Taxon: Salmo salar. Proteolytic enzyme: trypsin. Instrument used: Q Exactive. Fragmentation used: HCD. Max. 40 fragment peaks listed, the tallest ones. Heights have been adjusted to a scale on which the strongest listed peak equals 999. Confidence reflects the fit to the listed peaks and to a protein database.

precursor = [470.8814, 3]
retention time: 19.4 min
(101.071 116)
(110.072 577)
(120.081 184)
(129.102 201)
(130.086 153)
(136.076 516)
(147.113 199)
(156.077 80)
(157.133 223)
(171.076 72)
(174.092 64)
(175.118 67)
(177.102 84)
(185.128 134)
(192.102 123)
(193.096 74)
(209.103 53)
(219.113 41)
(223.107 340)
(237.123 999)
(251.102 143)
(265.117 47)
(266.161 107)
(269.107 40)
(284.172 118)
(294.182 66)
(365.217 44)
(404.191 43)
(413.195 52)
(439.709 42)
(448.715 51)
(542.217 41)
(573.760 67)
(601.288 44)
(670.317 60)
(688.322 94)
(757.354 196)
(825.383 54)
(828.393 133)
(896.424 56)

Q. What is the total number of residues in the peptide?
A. Residues: 11.

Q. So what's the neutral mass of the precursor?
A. First m/z − 1.00728, then × 3: 1409.622 Da.

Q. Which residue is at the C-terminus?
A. Lysine (K).

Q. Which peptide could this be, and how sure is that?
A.
  TYSYAHSWMHK, 0.99

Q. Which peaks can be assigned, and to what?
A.
237.12 → a_2
110.07 → imm. H
136.08 → imm. Y
223.11 → int(YS-CO)
129.10 → y_1-H2O
147.11 → y_1
130.09 → y_1-NH3
251.10 → int(YS)
284.17 → y_2
266.16 → y_2-H2O
688.32 → y_5
573.76 → y_9++
670.32 → y_5-H2O
896.42 → y_7
825.38 → y_6
209.10 → int(AH)
413.20 → y_6++
448.72 → y_7++
265.12 → b_2
601.29 → y_4
404.19 → y_6-H2O++
439.71 → y_7-H2O++
542.22 → int(HSWM)
269.11 → int(MH)